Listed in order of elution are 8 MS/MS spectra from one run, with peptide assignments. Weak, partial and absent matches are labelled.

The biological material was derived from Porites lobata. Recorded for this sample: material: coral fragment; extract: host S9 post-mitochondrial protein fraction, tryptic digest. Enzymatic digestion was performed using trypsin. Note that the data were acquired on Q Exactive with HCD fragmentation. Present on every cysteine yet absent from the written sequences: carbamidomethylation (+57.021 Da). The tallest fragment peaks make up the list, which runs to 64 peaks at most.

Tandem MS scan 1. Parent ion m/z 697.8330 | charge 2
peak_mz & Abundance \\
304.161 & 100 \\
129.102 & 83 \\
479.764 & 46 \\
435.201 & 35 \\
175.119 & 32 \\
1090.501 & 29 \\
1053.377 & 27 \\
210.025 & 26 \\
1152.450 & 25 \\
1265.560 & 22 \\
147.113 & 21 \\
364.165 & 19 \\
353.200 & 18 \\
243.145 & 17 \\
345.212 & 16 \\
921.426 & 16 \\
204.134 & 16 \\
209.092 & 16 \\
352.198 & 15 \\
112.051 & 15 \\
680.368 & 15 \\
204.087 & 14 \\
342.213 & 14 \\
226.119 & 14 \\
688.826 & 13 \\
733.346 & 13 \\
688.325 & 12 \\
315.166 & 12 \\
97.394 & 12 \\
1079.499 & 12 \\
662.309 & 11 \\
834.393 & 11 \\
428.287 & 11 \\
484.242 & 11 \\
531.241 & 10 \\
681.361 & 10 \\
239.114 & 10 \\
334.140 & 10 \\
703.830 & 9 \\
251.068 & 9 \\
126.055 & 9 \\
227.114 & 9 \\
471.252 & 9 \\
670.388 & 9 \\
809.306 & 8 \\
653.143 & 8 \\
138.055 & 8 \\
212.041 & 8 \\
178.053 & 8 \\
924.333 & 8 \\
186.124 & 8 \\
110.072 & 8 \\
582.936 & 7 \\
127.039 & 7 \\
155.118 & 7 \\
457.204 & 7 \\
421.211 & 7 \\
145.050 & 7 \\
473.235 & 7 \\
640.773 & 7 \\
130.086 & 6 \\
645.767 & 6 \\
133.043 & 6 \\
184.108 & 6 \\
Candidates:
1) KGESASTASGVDER selected as M+1 0.99
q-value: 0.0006
Neutral mass: 1393.651 Da (M+1 peak)
Residues whose order the peaks leave open: S4-A5, S9-D12
Matched peaks: 175.119 = y1+; 186.124 = b2+; 304.161 = y2+; 315.166 = b3+; 473.235 = b5+; 531.241 = y11-H2O++; 662.309 = y6+; 688.325 = precursor-H2O++; 688.826 = precursor-H2O++ isotope; 733.346 = y7+; 834.393 = y8+; 921.426 = y9+; 1079.499 = y11+; 1090.501 = b12+; 1265.560 = y13+

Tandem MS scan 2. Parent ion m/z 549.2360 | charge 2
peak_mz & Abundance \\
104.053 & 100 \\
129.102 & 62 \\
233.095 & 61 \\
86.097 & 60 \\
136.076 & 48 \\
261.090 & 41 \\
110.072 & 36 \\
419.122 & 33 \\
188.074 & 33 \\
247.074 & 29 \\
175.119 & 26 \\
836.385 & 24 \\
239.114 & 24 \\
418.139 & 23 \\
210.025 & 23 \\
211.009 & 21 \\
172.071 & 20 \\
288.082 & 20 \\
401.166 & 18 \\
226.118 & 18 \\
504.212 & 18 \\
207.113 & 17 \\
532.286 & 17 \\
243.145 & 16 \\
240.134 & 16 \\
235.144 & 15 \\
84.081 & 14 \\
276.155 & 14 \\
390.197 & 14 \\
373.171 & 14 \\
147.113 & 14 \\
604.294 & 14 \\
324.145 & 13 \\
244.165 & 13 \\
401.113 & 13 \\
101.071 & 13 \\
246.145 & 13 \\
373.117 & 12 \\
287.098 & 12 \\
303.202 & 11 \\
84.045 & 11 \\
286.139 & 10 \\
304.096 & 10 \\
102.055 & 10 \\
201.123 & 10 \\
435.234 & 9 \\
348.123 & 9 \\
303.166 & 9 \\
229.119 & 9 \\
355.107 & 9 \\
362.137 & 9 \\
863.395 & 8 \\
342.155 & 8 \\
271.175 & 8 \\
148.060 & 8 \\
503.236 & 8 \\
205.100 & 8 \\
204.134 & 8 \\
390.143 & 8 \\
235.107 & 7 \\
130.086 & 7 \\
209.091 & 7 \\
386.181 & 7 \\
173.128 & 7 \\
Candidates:
1) METMDVNKE selected as M+1 0.80
Neutral mass: 1096.457 Da (M+1 peak)
Matched peaks: 84.045 = imm(E-H2O); 84.081 = imm(K-NH3); 102.055 = imm(E); 104.053 = imm(M); 148.060 = y1+; 233.095 = a2+; 261.090 = b2+; 276.155 = y2+; 348.123 = internal TMD; 362.137 = b3+; 373.171 = y3-NH3+; 390.197 = y3+; 604.294 = y5+; 836.385 = y7+

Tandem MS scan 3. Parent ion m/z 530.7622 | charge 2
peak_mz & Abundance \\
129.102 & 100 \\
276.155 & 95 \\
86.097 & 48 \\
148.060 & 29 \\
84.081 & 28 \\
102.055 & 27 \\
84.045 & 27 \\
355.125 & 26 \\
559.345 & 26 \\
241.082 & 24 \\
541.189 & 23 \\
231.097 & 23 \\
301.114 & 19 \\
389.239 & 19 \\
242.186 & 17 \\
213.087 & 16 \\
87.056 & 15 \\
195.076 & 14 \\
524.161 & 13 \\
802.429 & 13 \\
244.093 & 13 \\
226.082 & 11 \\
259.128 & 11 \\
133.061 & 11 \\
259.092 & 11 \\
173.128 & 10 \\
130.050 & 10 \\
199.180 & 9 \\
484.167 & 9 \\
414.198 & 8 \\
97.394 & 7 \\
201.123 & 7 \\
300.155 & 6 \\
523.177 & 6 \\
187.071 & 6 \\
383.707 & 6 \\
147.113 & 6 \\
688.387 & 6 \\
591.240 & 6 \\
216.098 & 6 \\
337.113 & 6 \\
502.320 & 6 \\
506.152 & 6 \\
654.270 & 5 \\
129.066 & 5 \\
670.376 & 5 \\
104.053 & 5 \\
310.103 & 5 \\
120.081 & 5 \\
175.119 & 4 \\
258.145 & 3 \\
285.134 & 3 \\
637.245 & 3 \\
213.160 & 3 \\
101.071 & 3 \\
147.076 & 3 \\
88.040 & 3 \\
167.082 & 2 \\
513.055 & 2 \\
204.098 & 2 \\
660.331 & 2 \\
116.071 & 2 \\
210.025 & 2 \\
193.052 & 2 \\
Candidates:
1) EENEGLIKE 0.99
Mass error: +1.3 ppm
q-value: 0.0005
Neutral mass: 1059.510 Da
Cleavage: one end was not made by the enzyme
Residues whose order the peaks leave open: none
Matched peaks: 84.045 = imm(E-H2O); 84.081 = imm(K-NH3); 86.097 = imm(L/I); 87.056 = imm(N); 102.055 = a1+; 130.050 = y1-H2O+; 148.060 = y1+; 187.071 = internal EG; 216.098 = internal EN-CO; 226.082 = internal EN-H2O; 231.097 = a2+; 241.082 = b2-H2O+; 242.186 = internal IK; 244.093 = internal EN; 258.145 = y2-H2O+; 259.092 = b2+; 259.128 = y2-NH3+; 276.155 = y2+; 300.155 = internal EGL; 301.114 = internal NEG; 355.125 = b3-H2O+; 389.239 = y3+; 414.198 = internal NEGL; 484.167 = b4-H2O+; 502.320 = y4+; 541.189 = b5-H2O+; 559.345 = y5+; 654.270 = b6-H2O+; 670.376 = y6-H2O+; 688.387 = y6+; 802.429 = y7+

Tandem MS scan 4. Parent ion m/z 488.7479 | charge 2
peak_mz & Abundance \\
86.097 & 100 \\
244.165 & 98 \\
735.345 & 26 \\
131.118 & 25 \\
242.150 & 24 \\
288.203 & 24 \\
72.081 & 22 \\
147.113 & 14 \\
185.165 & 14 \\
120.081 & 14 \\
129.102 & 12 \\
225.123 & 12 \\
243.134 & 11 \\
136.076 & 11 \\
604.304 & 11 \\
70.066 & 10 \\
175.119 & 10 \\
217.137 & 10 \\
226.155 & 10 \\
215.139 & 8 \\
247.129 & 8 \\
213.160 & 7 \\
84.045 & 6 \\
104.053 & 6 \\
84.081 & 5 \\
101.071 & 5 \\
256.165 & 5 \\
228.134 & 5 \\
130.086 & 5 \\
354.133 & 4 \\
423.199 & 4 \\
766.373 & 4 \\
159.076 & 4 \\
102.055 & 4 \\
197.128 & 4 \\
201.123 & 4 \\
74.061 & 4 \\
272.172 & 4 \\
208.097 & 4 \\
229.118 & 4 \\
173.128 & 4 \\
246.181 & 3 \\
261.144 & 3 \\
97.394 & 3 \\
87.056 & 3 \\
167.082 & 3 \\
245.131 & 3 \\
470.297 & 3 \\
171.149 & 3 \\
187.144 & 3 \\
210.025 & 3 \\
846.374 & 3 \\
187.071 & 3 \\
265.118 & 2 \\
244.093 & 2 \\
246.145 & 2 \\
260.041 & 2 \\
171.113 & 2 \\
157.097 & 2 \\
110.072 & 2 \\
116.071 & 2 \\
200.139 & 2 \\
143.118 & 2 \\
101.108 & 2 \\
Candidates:
1) LQMSNDLR 0.90
Mass error: +0.5 ppm
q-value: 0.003
Neutral mass: 975.481 Da
Cleavage: one end was not made by the enzyme
Residues whose order the peaks leave open: L1-Q2, S4-D6
Matched peaks: 84.045 = imm(Q-NH3); 86.097 = imm(L/I); 87.056 = imm(N); 101.071 = imm(Q); 104.053 = imm(M); 175.119 = y1+; 225.123 = b2-NH3+; 242.150 = b2+; 288.203 = y2+; 423.199 = y7-H2O++; 604.304 = y5+; 735.345 = y6+; 846.374 = y7-NH3+

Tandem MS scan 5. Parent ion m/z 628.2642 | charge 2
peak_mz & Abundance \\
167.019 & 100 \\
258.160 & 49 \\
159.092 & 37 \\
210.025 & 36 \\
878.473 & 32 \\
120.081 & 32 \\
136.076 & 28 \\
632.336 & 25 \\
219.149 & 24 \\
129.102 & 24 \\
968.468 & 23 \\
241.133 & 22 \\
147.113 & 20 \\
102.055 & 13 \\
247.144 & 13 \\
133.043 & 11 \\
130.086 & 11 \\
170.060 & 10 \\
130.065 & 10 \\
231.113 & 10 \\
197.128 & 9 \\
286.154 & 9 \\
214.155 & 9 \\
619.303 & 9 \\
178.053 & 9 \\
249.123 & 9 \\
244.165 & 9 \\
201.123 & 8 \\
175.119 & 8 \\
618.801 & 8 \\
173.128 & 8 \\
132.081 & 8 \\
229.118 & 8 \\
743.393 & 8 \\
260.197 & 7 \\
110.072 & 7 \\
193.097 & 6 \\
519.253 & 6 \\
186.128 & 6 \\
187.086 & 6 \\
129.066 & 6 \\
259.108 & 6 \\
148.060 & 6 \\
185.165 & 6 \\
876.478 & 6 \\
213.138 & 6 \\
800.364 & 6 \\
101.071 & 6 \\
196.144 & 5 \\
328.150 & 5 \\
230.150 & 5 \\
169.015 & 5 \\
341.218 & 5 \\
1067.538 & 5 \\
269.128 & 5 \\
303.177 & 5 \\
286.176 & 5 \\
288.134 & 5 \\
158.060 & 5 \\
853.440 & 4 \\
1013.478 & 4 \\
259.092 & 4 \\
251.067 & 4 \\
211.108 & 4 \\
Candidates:
1) EFECN(deam)AEDLK 0.35
Neutral mass: 1254.514 Da
Matched peaks: 102.055 = a1+; 120.081 = imm(F); 129.102 = y1-H2O+; 130.086 = y1-NH3+; 133.043 = imm(C(cam)); 147.113 = y1+; 249.123 = a2+; 259.108 = b2-H2O+; 260.197 = y2+

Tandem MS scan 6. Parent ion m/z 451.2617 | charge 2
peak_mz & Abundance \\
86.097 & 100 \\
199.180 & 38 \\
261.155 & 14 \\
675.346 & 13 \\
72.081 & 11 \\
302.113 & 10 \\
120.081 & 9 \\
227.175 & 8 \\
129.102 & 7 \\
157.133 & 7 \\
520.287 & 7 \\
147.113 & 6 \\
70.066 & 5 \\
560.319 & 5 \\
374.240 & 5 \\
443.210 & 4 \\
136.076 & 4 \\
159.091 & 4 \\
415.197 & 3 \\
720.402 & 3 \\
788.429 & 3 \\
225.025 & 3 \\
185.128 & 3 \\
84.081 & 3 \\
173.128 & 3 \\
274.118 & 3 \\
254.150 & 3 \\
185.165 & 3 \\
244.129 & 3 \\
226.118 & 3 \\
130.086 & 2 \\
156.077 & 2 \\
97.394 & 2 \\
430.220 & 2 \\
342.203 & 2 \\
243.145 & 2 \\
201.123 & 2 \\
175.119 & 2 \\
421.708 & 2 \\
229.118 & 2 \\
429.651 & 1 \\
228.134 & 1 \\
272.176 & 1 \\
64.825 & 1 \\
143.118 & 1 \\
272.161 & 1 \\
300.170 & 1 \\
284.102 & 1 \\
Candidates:
1) LLDWINK 0.99
Mass error: +2.2 ppm
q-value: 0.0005
Neutral mass: 900.509 Da
Cleavage: one end was not made by the enzyme
Residues whose order the peaks leave open: none
Matched peaks: 84.081 = imm(K-NH3); 86.097 = imm(L/I); 129.102 = y1-H2O+; 130.086 = y1-NH3+; 147.113 = y1+; 159.091 = imm(W); 199.180 = a2+; 201.123 = internal LD-CO; 227.175 = b2+; 228.134 = internal IN; 229.118 = internal LD; 243.145 = y2-H2O+; 244.129 = y2-NH3+; 261.155 = y2+; 272.176 = internal WI-CO; 274.118 = internal DW-CO; 300.170 = internal WI; 302.113 = internal DW; 342.203 = b3+; 374.240 = y3+; 415.197 = internal LDW; 560.319 = y4+; 675.346 = y5+; 788.429 = y6+

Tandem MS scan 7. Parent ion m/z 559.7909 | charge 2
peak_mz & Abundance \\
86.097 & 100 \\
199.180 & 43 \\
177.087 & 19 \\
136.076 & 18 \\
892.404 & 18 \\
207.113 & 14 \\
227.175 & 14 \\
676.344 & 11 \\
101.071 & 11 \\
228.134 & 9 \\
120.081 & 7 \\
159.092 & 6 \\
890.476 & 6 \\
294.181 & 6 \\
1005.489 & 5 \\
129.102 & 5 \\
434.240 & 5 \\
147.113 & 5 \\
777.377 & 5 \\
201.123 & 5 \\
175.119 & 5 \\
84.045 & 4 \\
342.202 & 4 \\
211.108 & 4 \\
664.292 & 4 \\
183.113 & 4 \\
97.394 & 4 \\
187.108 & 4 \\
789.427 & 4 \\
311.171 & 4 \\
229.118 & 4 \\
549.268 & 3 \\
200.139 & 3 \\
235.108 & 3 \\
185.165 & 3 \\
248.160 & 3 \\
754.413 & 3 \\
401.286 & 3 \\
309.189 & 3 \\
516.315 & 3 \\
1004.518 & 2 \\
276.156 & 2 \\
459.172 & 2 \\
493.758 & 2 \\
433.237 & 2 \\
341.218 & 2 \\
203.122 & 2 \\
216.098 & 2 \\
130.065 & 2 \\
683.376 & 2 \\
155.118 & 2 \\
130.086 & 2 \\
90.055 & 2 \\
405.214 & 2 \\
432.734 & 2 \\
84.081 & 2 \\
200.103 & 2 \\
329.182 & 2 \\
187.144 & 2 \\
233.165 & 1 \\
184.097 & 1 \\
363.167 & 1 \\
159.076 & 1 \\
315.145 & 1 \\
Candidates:
1) ILDIDDWTK 0.99
Mass error: +1.5 ppm
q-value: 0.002
Neutral mass: 1117.567 Da
Cleavage: one end was not made by the enzyme
Residues whose order the peaks leave open: none
Matched peaks: 84.081 = imm(K-NH3); 86.097 = imm(L/I); 129.102 = y1-H2O+; 130.086 = y1-NH3+; 147.113 = y1+; 159.092 = imm(W); 199.180 = a2+; 201.123 = internal LD-CO; 227.175 = b2+; 229.118 = internal LD; 248.160 = y2+; 342.202 = b3+; 434.240 = y3+; 459.172 = internal DIDD; 549.268 = y4+; 664.292 = y5+; 777.377 = y6+; 892.404 = y7+; 1005.489 = y8+

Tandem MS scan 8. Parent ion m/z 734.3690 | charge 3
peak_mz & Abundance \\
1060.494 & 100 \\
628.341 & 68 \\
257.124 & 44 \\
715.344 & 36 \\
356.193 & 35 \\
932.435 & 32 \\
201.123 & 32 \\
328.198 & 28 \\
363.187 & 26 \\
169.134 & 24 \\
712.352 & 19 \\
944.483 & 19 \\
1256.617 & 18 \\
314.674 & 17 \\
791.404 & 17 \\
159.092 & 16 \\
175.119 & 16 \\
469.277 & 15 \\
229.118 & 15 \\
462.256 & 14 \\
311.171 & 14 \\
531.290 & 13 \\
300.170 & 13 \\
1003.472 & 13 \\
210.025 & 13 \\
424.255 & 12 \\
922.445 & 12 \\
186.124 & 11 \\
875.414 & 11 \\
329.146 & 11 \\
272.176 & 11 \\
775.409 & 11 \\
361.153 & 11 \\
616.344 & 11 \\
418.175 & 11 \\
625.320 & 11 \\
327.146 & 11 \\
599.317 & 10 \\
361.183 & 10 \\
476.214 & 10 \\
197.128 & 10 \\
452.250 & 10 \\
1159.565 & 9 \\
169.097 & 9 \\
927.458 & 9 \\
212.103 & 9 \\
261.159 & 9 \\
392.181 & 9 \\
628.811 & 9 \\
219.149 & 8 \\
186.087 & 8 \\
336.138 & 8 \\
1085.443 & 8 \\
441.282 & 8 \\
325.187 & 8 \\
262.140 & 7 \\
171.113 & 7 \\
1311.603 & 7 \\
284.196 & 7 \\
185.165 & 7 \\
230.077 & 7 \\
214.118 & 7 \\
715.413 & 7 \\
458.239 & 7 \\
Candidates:
1) AANVLFVDNPVGAGYSYVTDK selected as M+1 0.99
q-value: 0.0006
Neutral mass: 2200.085 Da (M+1 peak)
Residues whose order the peaks leave open: A1-N3, D8-N9, D20-K21
Matched peaks: 169.134 = internal PV-CO; 186.087 = internal AN; 186.124 = internal NV-CO; 197.128 = internal PV; 201.123 = internal VT; 212.103 = internal NP; 214.118 = internal NV; 230.077 = internal DN; 257.124 = b3+; 261.159 = internal LF; 262.140 = y2+; 311.171 = internal NPV; 325.187 = internal PVGA; 328.198 = a4+; 329.146 = internal VDN; 356.193 = b4+; 363.187 = y3+; 441.282 = a5+; 452.250 = b5-NH3+; 462.256 = y4+; 469.277 = b5+; 476.214 = internal FVDN; 599.317 = b6-NH3+; 616.344 = b6+; 625.320 = y5+; 628.811 = y12++; 712.352 = y6+; 715.413 = b7+; 875.414 = y7+; 927.458 = b9-NH3+; 932.435 = y8+; 944.483 = b9+; 1003.472 = y9+; 1060.494 = y10+; 1159.565 = y11+; 1256.617 = y12+